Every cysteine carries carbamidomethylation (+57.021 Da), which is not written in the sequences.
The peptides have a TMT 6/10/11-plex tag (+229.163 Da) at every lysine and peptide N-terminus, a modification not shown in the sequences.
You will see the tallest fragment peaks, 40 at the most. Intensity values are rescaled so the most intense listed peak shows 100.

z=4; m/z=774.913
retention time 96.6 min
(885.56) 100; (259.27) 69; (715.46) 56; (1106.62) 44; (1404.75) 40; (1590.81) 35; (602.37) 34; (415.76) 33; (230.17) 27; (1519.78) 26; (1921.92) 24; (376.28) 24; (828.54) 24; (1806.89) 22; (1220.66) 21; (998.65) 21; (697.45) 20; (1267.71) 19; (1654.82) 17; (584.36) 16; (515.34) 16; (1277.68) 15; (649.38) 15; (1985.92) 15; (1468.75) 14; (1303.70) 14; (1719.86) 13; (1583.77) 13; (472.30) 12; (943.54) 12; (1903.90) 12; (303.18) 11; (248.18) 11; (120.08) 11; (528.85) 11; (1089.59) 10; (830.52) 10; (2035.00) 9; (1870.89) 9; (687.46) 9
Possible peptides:
- TAISLLGLLDSEADTM(+15.99)NPEANYRK, high, 99%
Mods: oxidation on M16
Calculated mass: 3095.6215 Da
Cleavages seen: 14 of 23
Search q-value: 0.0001
Protein: Citrate synthase 2 (citZ, P39120)
Position in protein: 96-119
Observed mass: 3095.623 Da
Peak assignments:
(885.56) 100 "b7"; (259.27) 69 "n/a"; (715.46) 56 "b5"; (1106.62) 44 "y7"; (1404.75) 40 "y10-CH4SO"; (1590.81) 35 "y12-CH4SO"; (602.37) 34 "b4"; (415.76) 33 "n/a"; (230.17) 27 "cleaved tag"; (1519.78) 26 "y11-CH4SO"; (1921.92) 24 "y15-CH4SO"; (376.28) 24 "y1"; (828.54) 24 "b6"; (1806.89) 22 "y14-CH4SO"; (1220.66) 21 "y8"; (998.65) 21 "b8"; (697.45) 20 "b5-H2O"; (1267.71) 19 "n/a"; (1654.82) 17 "y12"; (584.36) 16 "b4-H2O"; (515.34) 16 "b3"; (1277.68) 15 "n/a"; (649.38) 15 "n/a"; (1985.92) 15 "y15"; (1468.75) 14 "y10"; (1303.70) 14 "y9-CH4SO"; (1719.86) 13 "y13-CH4SO"; (1583.77) 13 "y11"; (472.30) 12 "n/a"; (943.54) 12 "n/a"; (1903.90) 12 "n/a"; (303.18) 11 "n/a"; (248.18) 11 "n/a"; (120.08) 11 "n/a"; (528.85) 11 "n/a"; (1089.59) 10 "y7-NH3"; (830.52) 10 "n/a"; (2035.00) 9 "y16-CH4SO"; (1870.89) 9 "y14"; (687.46) 9 "a5"

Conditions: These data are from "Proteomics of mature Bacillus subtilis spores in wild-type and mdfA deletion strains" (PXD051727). This sample is of Bacillus subtilis PY79 origin. Experimental condition: strain: PY79; material: mature spores; extract: high pH reversed-phase peptide fraction; fraction: 5. The protease here was trypsin. Measured on Orbitrap Fusion.